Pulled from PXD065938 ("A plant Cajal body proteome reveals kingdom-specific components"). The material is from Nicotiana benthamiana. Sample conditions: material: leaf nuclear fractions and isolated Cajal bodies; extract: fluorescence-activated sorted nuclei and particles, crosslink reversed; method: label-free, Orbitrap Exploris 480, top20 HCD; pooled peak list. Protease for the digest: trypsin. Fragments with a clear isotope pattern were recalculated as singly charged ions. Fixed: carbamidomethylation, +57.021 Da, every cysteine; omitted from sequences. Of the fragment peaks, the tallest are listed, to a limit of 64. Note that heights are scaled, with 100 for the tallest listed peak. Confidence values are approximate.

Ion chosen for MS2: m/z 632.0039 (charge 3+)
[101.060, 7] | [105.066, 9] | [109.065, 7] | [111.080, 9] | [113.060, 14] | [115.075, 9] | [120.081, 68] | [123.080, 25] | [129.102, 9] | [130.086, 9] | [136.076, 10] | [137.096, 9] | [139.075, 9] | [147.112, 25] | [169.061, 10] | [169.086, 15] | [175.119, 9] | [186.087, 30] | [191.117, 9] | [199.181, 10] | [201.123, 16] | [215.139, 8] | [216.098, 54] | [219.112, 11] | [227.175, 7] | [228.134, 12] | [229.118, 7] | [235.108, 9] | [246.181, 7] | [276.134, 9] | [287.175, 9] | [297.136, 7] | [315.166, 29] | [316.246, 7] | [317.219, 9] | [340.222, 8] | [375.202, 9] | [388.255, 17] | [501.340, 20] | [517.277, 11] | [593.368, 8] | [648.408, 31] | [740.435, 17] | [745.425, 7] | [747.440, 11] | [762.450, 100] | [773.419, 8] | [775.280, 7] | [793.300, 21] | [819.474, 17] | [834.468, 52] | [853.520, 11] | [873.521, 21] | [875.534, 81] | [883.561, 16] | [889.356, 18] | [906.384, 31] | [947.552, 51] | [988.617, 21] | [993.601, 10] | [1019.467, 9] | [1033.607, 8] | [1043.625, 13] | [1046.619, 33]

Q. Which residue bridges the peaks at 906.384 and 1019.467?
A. The observed gap, 113.083, agrees with the residue mass of leucine or isoleucine (L/I), 113.084.

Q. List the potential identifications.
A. ANFSEEDLIINFIAAVK (prob. 99%)

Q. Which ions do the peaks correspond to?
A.
147.112: y1
246.181: y2
317.219: y3
388.255: y4
501.340: y5
648.408: y6
762.450: y7
875.534: y8
988.617: y9
186.087: b2
793.300: b7
906.384: b8
1019.467: b9
129.102: y1-H2O
130.086: y1-NH3
745.425: y7-NH3
169.061: b2-NH3
889.356: b8-NH3
199.181: int(LI-CO)
201.123: int(DL-CO)
227.175: int(LI)
228.134: int(IN)
229.118: int(DL)
235.108: int(FS)
375.202: int(INF)
120.081: imm F

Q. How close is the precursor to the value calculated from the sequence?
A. Compared with the calculated m/z (632.0034), the error amounts to +0.8 ppm.

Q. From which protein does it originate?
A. Ribosomal protein (LOC104235851, A0A1U7X7B8, Nicotiana sylvestris), residues 281 to 297 (not unique: other genes encoding it, 1).

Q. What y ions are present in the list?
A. y1, y2, y3, y4, y5, y6, y7, y8 and y9.

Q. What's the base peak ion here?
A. That's y7 at m/z 762.450, in other words the last 7 residues (NFIAAVK), charge 1+.